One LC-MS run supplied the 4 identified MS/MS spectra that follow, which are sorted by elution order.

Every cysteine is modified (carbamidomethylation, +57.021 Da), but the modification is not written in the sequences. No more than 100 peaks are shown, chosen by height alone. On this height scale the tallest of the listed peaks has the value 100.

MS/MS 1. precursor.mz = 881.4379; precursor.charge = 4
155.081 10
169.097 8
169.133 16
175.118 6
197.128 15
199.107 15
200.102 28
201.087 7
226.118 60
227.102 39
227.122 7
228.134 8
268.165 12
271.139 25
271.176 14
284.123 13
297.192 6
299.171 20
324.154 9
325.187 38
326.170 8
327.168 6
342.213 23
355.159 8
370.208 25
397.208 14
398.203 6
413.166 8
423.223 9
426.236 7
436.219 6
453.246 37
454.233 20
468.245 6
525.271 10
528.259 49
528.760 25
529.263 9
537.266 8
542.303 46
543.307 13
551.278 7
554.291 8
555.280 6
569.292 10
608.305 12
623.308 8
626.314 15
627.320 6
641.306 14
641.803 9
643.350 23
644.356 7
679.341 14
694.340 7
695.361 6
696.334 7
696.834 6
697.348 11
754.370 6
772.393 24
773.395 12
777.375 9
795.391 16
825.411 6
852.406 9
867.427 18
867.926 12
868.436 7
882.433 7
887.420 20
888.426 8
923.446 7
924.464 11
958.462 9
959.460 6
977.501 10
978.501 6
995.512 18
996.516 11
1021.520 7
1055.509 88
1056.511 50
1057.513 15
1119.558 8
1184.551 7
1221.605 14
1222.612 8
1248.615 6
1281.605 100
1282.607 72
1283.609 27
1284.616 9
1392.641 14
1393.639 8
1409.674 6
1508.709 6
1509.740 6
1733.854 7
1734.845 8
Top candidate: GAAVAPVEQTAPEPVAEATPQVQPEPADETPAQAR
Confidence in the match: confident
Close rivals: -
Modifications: none
Precursor mass error: -1.4 ppm
Cleavages seen: 16 of 34
Protein's organism: Ruegeria pomeroyi
Observed mass: 3521.722 Da
Marked peaks: {"1281.605": "y12", "1055.509": "y10", "1282.607": "y12 isotope", "226.118": "internal PQ", "1056.511": "y10 isotope", "528.259": "y10²⁺", "542.303": "y5", "227.102": "internal PE", "325.187": "internal PQV", "453.246": "internal PQVQ", "200.102": "b3", "1283.609": "y12 2nd isotope", "370.208": "b5", "528.760": "y10²⁺ isotope", "271.139": "internal AQA", "772.393": "y7", "643.350": "y6", "342.213": "a5", "299.171": "b4", "887.420": "y8", "995.512": "b11", "867.427": "y16²⁺", "169.133": "internal PV-CO", "626.314": "internal PVEQTA", "1057.513": "y10 2nd isotope", "199.107": "internal TP", "197.128": "internal PV", "1392.641": "y13-NH3", "271.176": "a4", "397.208": "internal APVE", "1221.605": "b13", "679.341": "internal PQVQPE", "641.306": "y12²⁺", "543.307": "y5 isotope", "284.123": "internal PAD", "268.165": "internal VAP", "773.395": "y7 isotope", "867.926": "y16²⁺ isotope", "996.516": "b11 isotope", "569.292": "internal PVAEAT", "977.501": "b11-H2O", "423.223": "internal PEPV", "958.462": "y9", "1284.616": "y12 3rd isotope", "529.263": "y10²⁺ 2nd isotope", "324.154": "internal PEP", "641.803": "y12²⁺ isotope", "1734.845": "y16 isotope", "413.166": "internal EPAD", "169.097": "internal AP", "1393.639": "y13-NH3 isotope", "888.426": "y8 isotope", "228.134": "internal QV", "1222.612": "b13 isotope", "326.170": "internal PVE", "355.159": "internal QPE", "1733.854": "y16", "644.356": "y6 isotope", "1184.551": "y11", "696.334": "y13-H2O²⁺", "201.087": "internal AE", "426.236": "internal TPQV", "227.122": "internal PQ isotope", "398.203": "internal QTAP", "175.118": "y1", "1409.674": "y13", "959.460": "y9 isotope", "627.320": "internal PVEQTA isotope", "978.501": "b11-H2O isotope", "555.280": "internal PVEQT", "468.245": "internal PVAEA", "696.834": "y13-H2O²⁺ isotope", "327.168": "internal TPQ"}

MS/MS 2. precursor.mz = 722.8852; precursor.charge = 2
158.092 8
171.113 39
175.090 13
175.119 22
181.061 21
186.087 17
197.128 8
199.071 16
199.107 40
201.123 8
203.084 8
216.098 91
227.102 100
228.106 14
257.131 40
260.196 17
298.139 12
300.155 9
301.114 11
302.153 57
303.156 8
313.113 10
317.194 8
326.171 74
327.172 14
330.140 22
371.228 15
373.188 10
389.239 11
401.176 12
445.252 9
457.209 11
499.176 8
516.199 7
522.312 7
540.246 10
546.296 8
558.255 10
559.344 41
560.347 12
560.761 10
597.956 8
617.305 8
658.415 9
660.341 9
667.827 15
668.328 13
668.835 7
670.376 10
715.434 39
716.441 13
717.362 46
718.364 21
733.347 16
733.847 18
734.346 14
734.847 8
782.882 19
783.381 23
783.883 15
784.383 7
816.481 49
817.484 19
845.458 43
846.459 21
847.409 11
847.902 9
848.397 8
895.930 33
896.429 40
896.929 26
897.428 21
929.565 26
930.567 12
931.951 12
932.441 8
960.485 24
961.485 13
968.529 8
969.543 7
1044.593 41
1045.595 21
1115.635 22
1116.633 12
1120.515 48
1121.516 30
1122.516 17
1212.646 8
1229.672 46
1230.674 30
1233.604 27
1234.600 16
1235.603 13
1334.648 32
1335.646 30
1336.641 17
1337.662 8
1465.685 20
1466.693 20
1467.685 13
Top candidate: SQNADLTGVGLELK
Confidence in the match: confident
Close rivals: -
Modifications: none
Precursor mass error: -0.7 ppm
Cleavages seen: 10 of 13
Protein's organism: Ruegeria pomeroyi
Observed mass: 1443.756 Da
Marked peaks: {"216.098": "b2", "816.481": "y8", "1229.672": "y12", "559.344": "y5", "1044.593": "y10", "715.434": "y7", "1230.674": "y12 isotope", "929.565": "y9", "330.140": "b3", "1115.635": "y11", "1045.595": "y10 isotope", "817.484": "y8 isotope", "260.196": "y2", "199.071": "b2-NH3", "371.228": "y3-H2O", "716.441": "y7 isotope", "1116.633": "y11 isotope", "930.567": "y9 isotope", "560.347": "y5 isotope", "401.176": "b4", "389.239": "y3", "301.114": "internal NAD", "313.113": "b3-NH3", "658.415": "y6", "300.155": "internal ADL", "1212.646": "y12-NH3", "499.176": "b5-NH3", "516.199": "b5"}
Likely interfering peptide: GLMAPEVMTLCDKGNTQAAR (3+, m/z 721.68): b2 171.113, y1 175.119, b3 302.153, y3 317.194, b4 373.188, y4 445.252, y5 546.296, y6 660.341, y7 717.362, y8 845.458, y9 960.485, y10 1120.515, y11 1233.604, y12 1334.648, y13 1465.685

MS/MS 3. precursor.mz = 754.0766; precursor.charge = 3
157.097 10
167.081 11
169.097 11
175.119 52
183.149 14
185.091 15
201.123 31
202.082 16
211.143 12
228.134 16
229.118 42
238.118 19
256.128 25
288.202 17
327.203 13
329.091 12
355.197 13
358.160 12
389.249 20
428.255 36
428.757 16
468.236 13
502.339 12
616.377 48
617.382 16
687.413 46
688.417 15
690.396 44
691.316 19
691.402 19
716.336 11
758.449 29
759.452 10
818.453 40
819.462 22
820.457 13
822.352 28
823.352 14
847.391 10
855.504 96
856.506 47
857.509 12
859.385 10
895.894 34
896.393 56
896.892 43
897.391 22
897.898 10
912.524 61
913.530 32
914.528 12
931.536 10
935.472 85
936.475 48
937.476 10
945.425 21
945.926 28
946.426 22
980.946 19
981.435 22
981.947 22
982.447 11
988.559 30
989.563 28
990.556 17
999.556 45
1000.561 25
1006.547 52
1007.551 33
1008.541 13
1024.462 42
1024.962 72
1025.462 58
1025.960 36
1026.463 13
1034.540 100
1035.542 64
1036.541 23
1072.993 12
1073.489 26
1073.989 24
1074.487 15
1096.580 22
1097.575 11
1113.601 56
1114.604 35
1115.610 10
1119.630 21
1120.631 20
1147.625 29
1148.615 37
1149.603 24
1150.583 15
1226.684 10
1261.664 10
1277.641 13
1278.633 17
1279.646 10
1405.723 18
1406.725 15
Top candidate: RPVFYTGGGVINSGPAASQLLR
Confidence in the match: confident
Close rivals: -
Modifications: none
Precursor mass error: -2.0 ppm
Cleavages seen: 11 of 21
Protein's organism: Ruegeria pomeroyi
Observed mass: 2259.208 Da
Marked peaks: {"1034.540": "b10", "855.504": "y8", "935.472": "b9", "1035.542": "b10 isotope", "912.524": "y9", "1113.601": "y11", "1006.547": "a10", "175.119": "y1", "936.475": "b9 isotope", "616.377": "y5", "856.506": "y8 isotope", "687.413": "y6", "999.556": "y10", "428.255": "y8²⁺", "1114.604": "y11 isotope", "1007.551": "a10 isotope", "913.530": "y9 isotope", "1147.625": "b11", "758.449": "y7", "1000.561": "y10 isotope", "1036.541": "b10 2nd isotope", "1096.580": "y11-NH3", "1119.630": "a11", "1120.631": "a11 isotope", "1405.723": "b14", "288.202": "y2", "428.757": "y8²⁺ isotope", "228.134": "internal IN", "617.382": "y5 isotope", "202.082": "internal NS", "688.417": "y6 isotope", "1406.725": "b14 isotope", "327.203": "internal VIN", "468.236": "b9²⁺", "857.509": "y8 2nd isotope", "914.528": "y9 2nd isotope", "1097.575": "y11-NH3 isotope", "169.097": "internal PA", "1261.664": "b12", "157.097": "internal GV", "1115.610": "y11 2nd isotope", "759.452": "y7 isotope", "937.476": "b9 2nd isotope", "1226.684": "y12"}

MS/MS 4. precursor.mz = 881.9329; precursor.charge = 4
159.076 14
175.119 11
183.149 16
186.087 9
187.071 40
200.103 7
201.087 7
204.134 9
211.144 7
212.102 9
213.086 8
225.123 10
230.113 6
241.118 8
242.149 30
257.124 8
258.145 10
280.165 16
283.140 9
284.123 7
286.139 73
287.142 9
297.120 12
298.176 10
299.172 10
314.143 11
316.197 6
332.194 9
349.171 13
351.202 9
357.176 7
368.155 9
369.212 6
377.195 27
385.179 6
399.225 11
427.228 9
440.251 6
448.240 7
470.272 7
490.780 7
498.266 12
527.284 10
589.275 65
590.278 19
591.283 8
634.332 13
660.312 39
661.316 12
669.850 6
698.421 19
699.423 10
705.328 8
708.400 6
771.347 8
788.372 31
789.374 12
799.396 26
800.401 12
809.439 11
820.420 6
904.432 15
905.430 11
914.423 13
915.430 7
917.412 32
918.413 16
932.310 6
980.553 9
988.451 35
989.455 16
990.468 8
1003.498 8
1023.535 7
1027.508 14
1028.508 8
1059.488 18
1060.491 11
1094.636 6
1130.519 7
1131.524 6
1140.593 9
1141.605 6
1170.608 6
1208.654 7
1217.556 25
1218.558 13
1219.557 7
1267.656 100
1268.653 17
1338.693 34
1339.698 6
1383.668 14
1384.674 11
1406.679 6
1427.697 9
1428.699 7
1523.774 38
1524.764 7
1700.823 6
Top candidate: DAVLGASTPDTLIVGHSWGGYPISAAAEQAPDAMR
Confidence in the match: fairly confident
Close rivals: -
Modifications: none
Precursor mass error: -0.5 ppm
Cleavages seen: 15 of 34
Protein's organism: Ruegeria pomeroyi
Observed mass: 3523.702 Da
Marked peaks: {"286.139": "b3", "589.275": "y5", "187.071": "b2", "660.312": "y6", "988.451": "y9", "917.412": "y8", "788.372": "y7", "242.149": "internal LGA", "377.195": "y3", "1217.556": "y12", "590.278": "y5 isotope", "1059.488": "y10", "918.413": "y8 isotope", "989.455": "y9 isotope", "280.165": "internal PIS-H2O", "159.076": "a2", "1218.558": "y12 isotope", "661.316": "y6 isotope", "789.374": "y7 isotope", "175.119": "y1", "399.225": "b4", "1060.491": "y10 isotope", "527.284": "b6", "258.145": "a3", "298.176": "internal PIS", "1427.697": "y14", "287.142": "b3 isotope", "212.102": "internal SAA-H2O", "771.347": "y7-NH3", "591.283": "y5 2nd isotope", "1219.557": "y12 2nd isotope", "284.123": "internal APD", "1130.519": "y11", "1428.699": "y14 isotope", "357.176": "internal ASTP", "1131.524": "y11 isotope", "230.113": "internal SAA", "369.212": "internal PISA", "440.251": "internal PISAA"}

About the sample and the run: Organisms in this study: Alteromonas macleodii and Ruegeria pomeroyi DSS-3. Sample conditions: strain: DSS-3; material: cells; medium: acetate. The protease here was trypsin. For these measurements the instrument was Orbitrap Fusion.